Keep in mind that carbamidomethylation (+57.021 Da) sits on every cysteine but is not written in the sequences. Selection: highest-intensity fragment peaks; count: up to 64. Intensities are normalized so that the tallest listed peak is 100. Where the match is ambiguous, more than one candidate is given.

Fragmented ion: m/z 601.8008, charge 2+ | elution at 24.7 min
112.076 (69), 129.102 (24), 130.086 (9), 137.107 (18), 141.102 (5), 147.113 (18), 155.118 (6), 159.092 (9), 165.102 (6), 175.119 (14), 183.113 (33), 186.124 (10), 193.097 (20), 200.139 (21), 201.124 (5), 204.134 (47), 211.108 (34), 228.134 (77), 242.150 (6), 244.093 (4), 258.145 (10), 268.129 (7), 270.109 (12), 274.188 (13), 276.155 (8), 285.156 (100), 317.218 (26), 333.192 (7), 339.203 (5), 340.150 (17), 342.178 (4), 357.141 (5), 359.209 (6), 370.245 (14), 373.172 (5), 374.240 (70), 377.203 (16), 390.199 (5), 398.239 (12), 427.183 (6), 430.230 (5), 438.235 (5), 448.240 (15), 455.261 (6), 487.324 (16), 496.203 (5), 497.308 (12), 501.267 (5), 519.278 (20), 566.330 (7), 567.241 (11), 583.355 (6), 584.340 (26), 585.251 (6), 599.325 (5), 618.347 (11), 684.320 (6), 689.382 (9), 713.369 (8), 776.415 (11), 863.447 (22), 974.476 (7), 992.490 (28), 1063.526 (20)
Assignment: [Acetyl]-PAESSAVAATEK, firm
PTMs: acetylation on the N-terminus | Formula: C50H83N13O21 | Cleavages seen: 11 of 11 | Organism: Homo sapiens | Order taken from the database: none
Annotated peaks:
m/z 147.11: y1
m/z 276.16: y2
m/z 377.20: y3
m/z 448.24: y4
m/z 519.28: y5
m/z 618.35: y6
m/z 689.38: y7
m/z 776.42: y8
m/z 863.45: y9
m/z 992.49: y10
m/z 1063.53: y11
m/z 211.11: b2
m/z 340.15: b3
m/z 427.18: b4
m/z 585.25: b6
m/z 684.32: b7
m/z 129.10: y1-H2O
m/z 130.09: y1-NH3
m/z 258.15: y2-H2O
m/z 430.23: y4-H2O
m/z 501.27: y5-H2O
m/z 974.48: y10-H2O
m/z 193.10: b2-H2O
m/z 496.20: b5-H2O
m/z 567.24: b6-H2O
m/z 112.08: a1
m/z 183.11: a2
m/z 242.15: internal AVA
m/z 373.17: internal AATE

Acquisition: The biological material was derived from Homo sapiens. Sample details: clinical group: histologically normal; time: adult; material: heart; extract: SDS-PAGE gel protein fractionation; method: gel fractionation, LTQ Orbitrap Elite; fraction: 20. The enzyme used for digestion was trypsin. The spectra were recorded with HCD fragmentation.